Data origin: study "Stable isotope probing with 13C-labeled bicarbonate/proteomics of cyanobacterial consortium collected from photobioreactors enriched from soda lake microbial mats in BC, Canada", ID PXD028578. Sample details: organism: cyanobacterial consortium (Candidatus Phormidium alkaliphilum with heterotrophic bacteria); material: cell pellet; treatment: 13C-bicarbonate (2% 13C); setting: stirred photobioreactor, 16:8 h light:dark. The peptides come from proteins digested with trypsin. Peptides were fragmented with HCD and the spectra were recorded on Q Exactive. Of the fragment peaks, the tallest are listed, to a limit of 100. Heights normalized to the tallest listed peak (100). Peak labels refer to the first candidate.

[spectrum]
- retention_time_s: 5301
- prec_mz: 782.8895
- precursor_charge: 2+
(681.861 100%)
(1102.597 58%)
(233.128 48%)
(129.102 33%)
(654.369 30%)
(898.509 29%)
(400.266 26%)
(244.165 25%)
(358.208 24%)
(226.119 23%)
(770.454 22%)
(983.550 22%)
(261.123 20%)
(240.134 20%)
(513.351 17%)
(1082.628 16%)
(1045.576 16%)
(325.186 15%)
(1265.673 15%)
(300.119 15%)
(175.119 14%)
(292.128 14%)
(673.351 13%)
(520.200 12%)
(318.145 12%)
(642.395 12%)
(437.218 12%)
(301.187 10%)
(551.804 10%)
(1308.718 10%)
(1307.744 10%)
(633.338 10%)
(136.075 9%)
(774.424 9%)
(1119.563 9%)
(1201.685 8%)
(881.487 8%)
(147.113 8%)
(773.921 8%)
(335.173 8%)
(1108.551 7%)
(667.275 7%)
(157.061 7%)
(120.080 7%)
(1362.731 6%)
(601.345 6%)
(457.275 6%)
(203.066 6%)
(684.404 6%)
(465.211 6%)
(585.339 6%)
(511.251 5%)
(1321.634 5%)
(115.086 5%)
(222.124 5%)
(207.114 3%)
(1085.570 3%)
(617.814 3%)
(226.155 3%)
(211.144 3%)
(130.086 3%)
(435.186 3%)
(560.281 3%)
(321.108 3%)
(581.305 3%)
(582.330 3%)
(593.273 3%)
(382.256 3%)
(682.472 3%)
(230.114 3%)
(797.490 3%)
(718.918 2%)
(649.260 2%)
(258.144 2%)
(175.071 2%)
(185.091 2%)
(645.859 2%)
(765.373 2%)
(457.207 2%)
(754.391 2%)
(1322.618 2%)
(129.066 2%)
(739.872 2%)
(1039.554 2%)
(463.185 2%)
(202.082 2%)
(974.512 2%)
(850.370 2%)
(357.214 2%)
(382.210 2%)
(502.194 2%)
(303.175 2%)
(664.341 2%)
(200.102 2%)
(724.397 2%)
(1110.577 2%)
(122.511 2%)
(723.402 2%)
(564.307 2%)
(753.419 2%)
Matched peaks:
y1 147.113
y2 244.165
y3 400.266
y4 513.351
y5 642.395
y6 770.454
y7 898.509
y8 1045.576
y9 1102.597
y9^2 551.804
y10 1265.673
y10^2 633.338
y11 1362.731
y11^2 681.861
b2 203.066
b3 300.119
b4 463.185
b5 520.200
b6 667.275
y1-H2O 129.102
y1-NH3 130.086
y2-H2O 226.155
y3-H2O 382.256
y6-NH3 753.419
y7-NH3 881.487
y9-NH3 1085.570
y11-NH3^2 673.351
b5-H2O 502.194
b6-H2O 649.260
a2 175.071
a4 435.186
internal PY-CO 233.128
internal PY 261.123
internal PYG 318.145
internal PYGF 465.211
internal PYGFQ 593.273
imm(F) 120.080
imm(Y) 136.075
Likeliest peptide: SDPYGFQQEIRPK
Reliability: 99%
Also possible: nothing close
Mods: none; Precursor error: -2.4 ppm; Cleavages seen: 11 of 12; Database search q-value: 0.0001; Order not fixed by the main ion series: S1-D2
Probably co-isolated: EKPQVGEIVQVGPGK (2+, m/z 782.94): b2 258.144, y3 301.187, y4 358.208, y5 457.275, y6 585.339, y7 684.404, y8 797.490, y10 983.550